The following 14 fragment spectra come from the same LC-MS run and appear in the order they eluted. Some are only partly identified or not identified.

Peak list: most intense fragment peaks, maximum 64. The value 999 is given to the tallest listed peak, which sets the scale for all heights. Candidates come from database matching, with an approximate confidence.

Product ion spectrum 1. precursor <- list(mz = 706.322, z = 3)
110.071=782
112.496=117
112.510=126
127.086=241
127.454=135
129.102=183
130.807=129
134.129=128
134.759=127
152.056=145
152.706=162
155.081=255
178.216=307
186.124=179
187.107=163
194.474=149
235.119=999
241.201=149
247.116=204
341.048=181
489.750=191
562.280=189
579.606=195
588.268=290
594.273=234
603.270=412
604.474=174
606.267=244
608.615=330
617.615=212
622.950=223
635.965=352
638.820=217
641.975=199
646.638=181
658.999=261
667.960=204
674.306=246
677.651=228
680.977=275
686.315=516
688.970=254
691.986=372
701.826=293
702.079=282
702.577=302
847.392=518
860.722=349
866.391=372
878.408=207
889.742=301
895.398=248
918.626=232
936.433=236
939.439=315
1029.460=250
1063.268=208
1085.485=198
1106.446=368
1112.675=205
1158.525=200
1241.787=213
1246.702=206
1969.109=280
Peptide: no peptide assigned
Neutral mass: 2115.944 Da

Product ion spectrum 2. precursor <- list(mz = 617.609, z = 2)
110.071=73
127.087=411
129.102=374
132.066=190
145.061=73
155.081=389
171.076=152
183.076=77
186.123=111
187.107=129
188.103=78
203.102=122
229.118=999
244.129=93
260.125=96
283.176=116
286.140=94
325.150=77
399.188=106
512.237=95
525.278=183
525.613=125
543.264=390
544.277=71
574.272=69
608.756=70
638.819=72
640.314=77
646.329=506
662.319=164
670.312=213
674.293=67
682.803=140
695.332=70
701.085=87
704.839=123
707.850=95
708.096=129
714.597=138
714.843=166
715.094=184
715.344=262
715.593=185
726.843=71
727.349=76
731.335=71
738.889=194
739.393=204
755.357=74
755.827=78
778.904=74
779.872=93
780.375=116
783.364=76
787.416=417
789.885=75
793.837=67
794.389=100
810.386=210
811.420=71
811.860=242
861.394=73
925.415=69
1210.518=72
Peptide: unassigned
Neutral mass: 1233.203 Da

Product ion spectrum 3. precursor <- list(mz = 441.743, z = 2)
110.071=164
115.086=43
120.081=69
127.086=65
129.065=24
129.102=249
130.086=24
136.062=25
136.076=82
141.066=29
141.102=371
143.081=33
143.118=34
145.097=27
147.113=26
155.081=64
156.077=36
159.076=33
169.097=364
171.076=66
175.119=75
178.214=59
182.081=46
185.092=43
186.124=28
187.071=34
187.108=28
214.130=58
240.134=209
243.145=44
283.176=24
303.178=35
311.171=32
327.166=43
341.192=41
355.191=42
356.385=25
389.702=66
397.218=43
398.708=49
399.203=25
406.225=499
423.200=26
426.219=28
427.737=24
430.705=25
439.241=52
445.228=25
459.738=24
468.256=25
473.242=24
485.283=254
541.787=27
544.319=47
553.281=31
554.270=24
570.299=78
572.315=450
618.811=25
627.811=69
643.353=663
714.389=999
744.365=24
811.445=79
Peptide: APAASPNVR, probability 95%
Protein: Pyruvate carboxylase, mitochondrial (PC, P11498)
Location: 22-30
Neutral mass: 881.471 Da
Annotation: int. AA-CO (115.09); int. AS-H2O (141.07); a2 (141.10); int. AA (143.08); int. AS (159.08); b2 (169.10); y1 (175.12); int. SP (185.09); b3 (240.13); y4 2+ (243.15); a4 (283.18); b4 (311.17); int. PAAS (327.17); y8-H2O 2+ (397.22); y8 2+ (406.23); y4-NH3 (468.26); y4 (485.28); y5 (572.32); y6 (643.35); y7 (714.39); y8 (811.45)

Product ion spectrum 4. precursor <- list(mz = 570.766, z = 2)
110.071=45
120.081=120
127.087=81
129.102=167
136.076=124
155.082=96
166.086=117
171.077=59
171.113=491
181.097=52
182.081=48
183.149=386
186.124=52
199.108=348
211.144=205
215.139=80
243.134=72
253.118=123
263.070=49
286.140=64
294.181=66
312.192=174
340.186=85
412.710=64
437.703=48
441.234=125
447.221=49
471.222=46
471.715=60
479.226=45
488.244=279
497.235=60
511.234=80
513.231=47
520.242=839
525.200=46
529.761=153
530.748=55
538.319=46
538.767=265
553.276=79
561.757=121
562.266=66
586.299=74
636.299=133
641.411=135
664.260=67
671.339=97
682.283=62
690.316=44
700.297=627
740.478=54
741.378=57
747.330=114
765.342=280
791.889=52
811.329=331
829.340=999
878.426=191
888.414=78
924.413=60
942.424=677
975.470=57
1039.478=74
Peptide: ITPEMAASSSF, probability 75%
Neutral mass: 1139.517 Da
Annotation: immonium F (120.08); y1 (166.09); b2 (215.14); y2 (253.12); b3-H2O (294.18); b3 (312.19); b4 (441.23); p-H2O 2+ (561.76); y7-H2O (682.28); y7 (700.30); y8-H2O (811.33); y8 (829.34); b9 (888.41)

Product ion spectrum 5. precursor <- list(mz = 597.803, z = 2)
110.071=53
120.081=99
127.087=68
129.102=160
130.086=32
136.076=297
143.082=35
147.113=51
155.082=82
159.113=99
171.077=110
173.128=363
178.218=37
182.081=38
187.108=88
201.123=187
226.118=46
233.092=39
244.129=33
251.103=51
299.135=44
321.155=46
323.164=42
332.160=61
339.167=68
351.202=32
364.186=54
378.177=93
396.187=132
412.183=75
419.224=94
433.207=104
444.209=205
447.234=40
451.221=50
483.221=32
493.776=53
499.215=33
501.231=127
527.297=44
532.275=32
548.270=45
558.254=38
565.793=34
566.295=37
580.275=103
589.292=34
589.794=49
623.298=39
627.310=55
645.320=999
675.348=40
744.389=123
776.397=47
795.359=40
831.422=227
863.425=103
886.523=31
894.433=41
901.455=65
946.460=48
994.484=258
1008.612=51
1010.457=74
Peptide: SLYSVPEGQSK, probability 98%
Protein: MICOS complex subunit MIC26 (APOO, Q9BUR5)
Location: 41-51
Neutral mass: 1193.591 Da
Annotation: y1-H2O (129.10); y1-NH3 (130.09); immonium Y (136.08); y1 (147.11); a2 (173.13); b2 (201.12); int. YS-H2O (233.09); int. YS (251.10); y6 2+ (323.16); b3 (364.19); int. PEGQ (412.18); y4 (419.22); b4-H2O (433.21); b4 (451.22); int. PEGQS (499.22); b5-H2O (532.28); y5 (548.27); p-NH3 2+ (589.29); p-NH3 2+ isotope (589.79); y6-H2O (627.31); y6 (645.32); y7 (744.39); y8 (831.42); y9 (994.48)
Probable second peptide in the scan: SVM[+15.9949]STVEWNK, 2+, precursor 598.78. Ions: b2 (187.11); y3 (447.23); y5 (675.35); y6 (776.40); y7 (863.43); y8 (1010.46)

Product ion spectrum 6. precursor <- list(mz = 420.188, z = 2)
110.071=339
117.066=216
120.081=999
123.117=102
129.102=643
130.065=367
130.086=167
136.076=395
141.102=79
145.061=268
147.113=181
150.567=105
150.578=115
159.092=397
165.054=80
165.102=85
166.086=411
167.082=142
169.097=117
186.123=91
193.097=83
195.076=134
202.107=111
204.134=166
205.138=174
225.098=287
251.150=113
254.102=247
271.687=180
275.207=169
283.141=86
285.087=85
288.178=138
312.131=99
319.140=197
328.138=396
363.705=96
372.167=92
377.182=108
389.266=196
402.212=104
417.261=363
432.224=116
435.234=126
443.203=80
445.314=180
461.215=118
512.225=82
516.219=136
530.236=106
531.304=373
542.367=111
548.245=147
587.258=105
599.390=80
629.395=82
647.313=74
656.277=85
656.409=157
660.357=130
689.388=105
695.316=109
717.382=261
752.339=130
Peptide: SGFSHSAF, probability 98%
Neutral mass: 838.361 Da
Annotation: immonium H (110.07); a2 (117.07); immonium F (120.08); b2 (145.06); y1 (166.09); int. SHS (312.13); int. FSH (372.17); y4-H2O (443.20); y4 (461.22); b5 (516.22); y5-H2O (530.24); y5 (548.25); b7-H2O (656.28); y6 (695.32); y7 (752.34)

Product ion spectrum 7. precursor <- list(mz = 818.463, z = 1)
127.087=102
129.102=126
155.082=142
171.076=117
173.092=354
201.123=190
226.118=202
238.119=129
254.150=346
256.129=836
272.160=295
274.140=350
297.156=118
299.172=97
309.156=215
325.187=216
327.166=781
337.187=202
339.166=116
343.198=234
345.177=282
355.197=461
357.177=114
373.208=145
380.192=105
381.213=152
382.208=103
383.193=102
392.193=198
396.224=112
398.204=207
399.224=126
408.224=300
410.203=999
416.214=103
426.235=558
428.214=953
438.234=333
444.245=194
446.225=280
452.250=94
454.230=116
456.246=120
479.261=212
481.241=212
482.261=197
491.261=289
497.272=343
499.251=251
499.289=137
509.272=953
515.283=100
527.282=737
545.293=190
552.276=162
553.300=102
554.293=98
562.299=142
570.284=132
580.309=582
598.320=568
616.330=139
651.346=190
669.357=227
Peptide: TATATVAAL, probability 95%
Neutral mass: 817.456 Da
Annotation: b2 (173.09); int. ATV-H2O (254.15); int. ATV (272.16); b3 (274.14); b4-H2O (327.17); int. ATVA (343.20); b4 (345.18); int. TATV (373.21); b5-H2O (428.21); b5 (446.23); b6-H2O (527.28); b6 (545.29); b7-H2O (598.32); b7 (616.33); b8-H2O (669.36)

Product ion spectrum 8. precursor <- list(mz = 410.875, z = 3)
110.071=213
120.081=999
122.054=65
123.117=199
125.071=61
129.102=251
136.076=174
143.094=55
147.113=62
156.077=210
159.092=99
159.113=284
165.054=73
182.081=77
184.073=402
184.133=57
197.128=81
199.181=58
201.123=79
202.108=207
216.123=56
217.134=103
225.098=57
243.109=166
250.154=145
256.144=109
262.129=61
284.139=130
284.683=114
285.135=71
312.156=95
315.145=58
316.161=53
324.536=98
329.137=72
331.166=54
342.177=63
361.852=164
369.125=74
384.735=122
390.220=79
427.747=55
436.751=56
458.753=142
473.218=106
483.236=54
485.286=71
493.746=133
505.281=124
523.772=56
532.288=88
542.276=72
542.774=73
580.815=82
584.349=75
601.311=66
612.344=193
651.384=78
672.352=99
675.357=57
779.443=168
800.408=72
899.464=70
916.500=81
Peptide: FPWQAKMVSH, probability 99%
Neutral mass: 1229.603 Da
Annotation: immonium H (110.07); immonium F (120.08); y1 (156.08); immonium W (159.09); a2 (217.13); y2-H2O (225.10); y2 (243.11); y3 (342.18); y9 3+ (361.85); y4 (473.22); int. PWQA (483.24); y8 2+ (493.75); y9 2+ (542.28); y9 2+ isotope (542.77); y5 (601.31); y6 (672.35); y7 (800.41)

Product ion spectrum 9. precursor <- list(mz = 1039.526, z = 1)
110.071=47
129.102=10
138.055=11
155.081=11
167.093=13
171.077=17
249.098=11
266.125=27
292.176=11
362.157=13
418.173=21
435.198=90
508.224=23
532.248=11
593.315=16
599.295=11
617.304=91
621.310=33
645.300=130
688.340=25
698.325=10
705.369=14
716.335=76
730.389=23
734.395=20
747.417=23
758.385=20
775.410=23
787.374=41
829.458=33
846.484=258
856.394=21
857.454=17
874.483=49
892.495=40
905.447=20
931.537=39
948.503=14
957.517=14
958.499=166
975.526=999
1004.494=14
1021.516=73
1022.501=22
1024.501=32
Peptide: RYDLGGLVM[+15.9949], probability 90%
Protein: Nicotinate-nucleotide pyrophosphorylase [carboxylating] (QPRT, Q15274)
Location: 161-169
Neutral mass: 1038.519 Da
Annotation: a2 (292.18); b3 (435.20); b6-NH3 (645.30); a7 (747.42); b7-NH3 (758.39); b7 (775.41); a8 (846.48); b8-NH3 (857.45); b8 (874.48); p-CH4SO (975.53); p-H2O (1021.52); p-NH3 (1022.50)

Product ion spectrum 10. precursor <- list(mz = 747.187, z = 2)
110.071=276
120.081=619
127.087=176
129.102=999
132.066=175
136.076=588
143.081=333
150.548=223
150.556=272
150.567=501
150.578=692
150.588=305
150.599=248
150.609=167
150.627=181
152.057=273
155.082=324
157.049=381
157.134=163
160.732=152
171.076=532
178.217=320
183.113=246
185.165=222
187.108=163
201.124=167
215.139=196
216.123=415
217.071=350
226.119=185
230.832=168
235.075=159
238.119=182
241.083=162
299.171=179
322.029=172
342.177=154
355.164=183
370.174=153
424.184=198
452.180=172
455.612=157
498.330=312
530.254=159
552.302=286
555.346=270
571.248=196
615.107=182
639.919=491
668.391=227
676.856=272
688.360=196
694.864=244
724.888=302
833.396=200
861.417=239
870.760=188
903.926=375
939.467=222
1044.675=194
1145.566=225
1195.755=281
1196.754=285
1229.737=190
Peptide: unidentified
Neutral mass: 1492.359 Da

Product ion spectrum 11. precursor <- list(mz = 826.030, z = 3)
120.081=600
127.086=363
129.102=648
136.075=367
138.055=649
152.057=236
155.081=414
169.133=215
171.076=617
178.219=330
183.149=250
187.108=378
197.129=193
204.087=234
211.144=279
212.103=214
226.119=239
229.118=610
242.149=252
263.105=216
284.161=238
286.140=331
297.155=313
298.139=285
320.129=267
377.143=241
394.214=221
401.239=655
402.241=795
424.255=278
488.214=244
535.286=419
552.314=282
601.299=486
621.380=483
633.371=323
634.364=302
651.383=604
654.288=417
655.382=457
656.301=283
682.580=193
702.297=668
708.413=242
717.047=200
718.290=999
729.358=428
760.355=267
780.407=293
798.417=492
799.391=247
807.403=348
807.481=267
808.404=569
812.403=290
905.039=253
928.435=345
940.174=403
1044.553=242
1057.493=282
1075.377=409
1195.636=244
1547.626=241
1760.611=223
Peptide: none found
Neutral mass: 2475.068 Da

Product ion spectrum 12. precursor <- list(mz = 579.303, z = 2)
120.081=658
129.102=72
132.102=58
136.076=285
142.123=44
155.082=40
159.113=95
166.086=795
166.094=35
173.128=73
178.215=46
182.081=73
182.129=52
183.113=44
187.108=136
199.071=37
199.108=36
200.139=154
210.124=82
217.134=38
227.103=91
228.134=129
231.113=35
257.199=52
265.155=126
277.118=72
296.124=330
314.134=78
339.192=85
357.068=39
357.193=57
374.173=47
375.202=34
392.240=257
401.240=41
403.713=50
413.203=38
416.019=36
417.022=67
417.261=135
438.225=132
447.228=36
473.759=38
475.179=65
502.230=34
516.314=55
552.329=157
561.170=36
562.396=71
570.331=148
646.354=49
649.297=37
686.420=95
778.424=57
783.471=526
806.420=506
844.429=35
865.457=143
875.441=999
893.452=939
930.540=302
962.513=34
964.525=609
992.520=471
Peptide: RLFYPESVF, probability 85%
Protein: Type 2 lactosamine alpha-2,3-sialyltransferase (ST3GAL6, Q9Y274)
Location: 164-172
Neutral mass: 1156.591 Da
Annotation: immonium F (120.08); immonium Y (136.08); int. SV-CO (159.11); y1 (166.09); int. SV (187.11); int. PE-CO (199.11); int. PE (227.10); y2 (265.16); int. PES-H2O (296.12); int. PES (314.13); b5 2+ (339.19); b6 2+ (403.71); int. PESV (413.20); b3 (417.26); b7-H2O 2+ (438.23); b7 2+ (447.23); a6 (778.42); b6 (806.42); a7 (865.46); b7-H2O (875.44); b7 (893.45); a8 (964.53); b8 (992.52)
Probable second peptide in the scan: QVFPGLLERV, 2+, precursor 579.34. Ions: b2 (228.13); b3 (375.20); y4 (516.31); y6 (686.42); y7 (783.47); y8 (930.54)

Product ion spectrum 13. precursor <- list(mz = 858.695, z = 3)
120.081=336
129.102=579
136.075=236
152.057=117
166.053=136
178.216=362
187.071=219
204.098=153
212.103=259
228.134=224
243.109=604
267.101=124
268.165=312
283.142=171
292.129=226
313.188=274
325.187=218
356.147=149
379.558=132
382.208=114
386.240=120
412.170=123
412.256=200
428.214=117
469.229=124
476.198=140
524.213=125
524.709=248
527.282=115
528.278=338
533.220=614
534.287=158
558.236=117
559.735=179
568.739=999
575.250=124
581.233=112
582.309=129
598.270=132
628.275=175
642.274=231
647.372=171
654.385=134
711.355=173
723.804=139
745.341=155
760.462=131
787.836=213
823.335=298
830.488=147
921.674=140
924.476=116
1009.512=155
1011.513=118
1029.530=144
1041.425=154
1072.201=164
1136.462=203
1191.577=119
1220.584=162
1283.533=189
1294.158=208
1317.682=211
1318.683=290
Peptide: unassigned
Neutral mass: 2573.063 Da

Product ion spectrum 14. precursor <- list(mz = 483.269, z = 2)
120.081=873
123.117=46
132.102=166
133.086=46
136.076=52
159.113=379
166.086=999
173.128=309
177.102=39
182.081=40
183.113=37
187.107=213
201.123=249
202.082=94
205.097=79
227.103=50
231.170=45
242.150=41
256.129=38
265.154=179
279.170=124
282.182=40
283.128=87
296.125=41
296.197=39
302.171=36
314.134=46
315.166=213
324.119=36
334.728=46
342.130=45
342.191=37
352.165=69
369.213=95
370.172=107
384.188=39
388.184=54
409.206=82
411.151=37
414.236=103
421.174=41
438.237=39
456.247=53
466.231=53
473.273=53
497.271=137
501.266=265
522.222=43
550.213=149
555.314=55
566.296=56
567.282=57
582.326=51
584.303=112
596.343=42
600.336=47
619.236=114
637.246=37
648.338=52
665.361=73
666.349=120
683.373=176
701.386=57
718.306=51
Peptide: SVSNLVTVF, probability 98%
Protein: FYVE, RhoGEF and PH domain-containing protein 2 (FGD2, Q7Z6J4)
Location: 11-19
Neutral mass: 964.523 Da
Annotation: immonium F (120.08); a2 (159.11); y1 (166.09); int. VT-CO (173.13); int. VT-H2O (183.11); b2 (187.11); int. VT (201.12); int. SN (202.08); b3-H2O (256.13); y2 (265.15); int. SNL (315.17); b4-H2O (370.17); b4 (388.18); int. VSNL (414.24); a5 (473.27); b5 (501.27); b6-H2O (582.33); b6 (600.34); b7-H2O (683.37); b7 (701.39)

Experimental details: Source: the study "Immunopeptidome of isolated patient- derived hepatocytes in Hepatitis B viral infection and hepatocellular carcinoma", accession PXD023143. Sample species: Homo sapiens. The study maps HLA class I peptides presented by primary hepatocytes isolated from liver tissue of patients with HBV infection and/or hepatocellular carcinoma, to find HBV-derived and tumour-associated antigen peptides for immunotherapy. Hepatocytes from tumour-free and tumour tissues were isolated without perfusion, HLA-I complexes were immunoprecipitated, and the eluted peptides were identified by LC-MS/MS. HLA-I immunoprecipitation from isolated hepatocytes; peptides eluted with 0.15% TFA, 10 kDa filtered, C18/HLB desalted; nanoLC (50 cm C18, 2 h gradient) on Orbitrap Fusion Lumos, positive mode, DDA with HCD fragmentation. Conditions of this sample: extract: HLA-I bound peptides (immunoprecipitation). A protease was not used on the sample before the peptides were measured. Fragmentation was carried out by HCD, with Orbitrap Fusion Lumos as the instrument.